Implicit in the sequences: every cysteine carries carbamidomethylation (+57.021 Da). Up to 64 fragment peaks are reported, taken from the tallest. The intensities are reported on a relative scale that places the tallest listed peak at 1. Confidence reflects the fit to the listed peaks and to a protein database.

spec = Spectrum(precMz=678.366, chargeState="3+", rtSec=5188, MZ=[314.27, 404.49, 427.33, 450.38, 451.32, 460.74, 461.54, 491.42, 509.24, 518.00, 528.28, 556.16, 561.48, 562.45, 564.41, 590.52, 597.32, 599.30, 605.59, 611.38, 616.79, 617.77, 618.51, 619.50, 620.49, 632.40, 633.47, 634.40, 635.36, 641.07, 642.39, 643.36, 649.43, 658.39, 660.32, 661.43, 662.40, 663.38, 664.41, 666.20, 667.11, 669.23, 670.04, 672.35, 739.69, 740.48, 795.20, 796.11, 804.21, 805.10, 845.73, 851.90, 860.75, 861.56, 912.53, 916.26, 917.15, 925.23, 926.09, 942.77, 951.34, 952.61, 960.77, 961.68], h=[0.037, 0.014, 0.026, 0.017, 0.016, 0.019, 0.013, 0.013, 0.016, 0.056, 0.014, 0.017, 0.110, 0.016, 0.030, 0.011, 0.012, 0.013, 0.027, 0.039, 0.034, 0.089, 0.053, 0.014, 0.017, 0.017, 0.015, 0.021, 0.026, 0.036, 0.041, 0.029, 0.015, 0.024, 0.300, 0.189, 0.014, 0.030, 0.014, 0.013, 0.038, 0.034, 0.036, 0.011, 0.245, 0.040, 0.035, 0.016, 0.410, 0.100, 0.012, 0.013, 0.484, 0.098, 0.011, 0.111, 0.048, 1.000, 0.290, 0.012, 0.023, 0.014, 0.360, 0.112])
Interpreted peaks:
y4	564.41
y8^2+	518.00
y9^2+ +S	561.48
y10^2+ +I	617.77
y12^2+ +NE	739.69
y13^2+ +E	804.21
y14^2+ +L	860.75
y15^2+ +E	925.23
y16^2+ +A	960.77
b3 +IAE	314.27
b4 +L	427.33
y15-18^2+	916.26
a6	642.39
Proposed peptide: IAELENEISNLKDLYLR [99%]
Modifications: none
Intensity explained: 59%
Cleavages seen: 9 of 16
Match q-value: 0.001
Protein's organism: Borreliella burgdorferi
Order taken from the database: N6-E7, N10-D13, L14-R17

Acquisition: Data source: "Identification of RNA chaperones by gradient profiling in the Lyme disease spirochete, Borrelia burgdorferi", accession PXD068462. Taxonomy: Borreliella burgdorferi. Recorded for this sample: run type: fraction series; strain: B31-5A4; material: cell lysate; medium: BSK-II medium; extract: glycerol gradient 10-40% fraction; fraction: fraction 1. The digestion used trypsin. MS/MS on LTQ Orbitrap Velos, fragmentation by CID. Fragment tolerance: 0.5 m/z.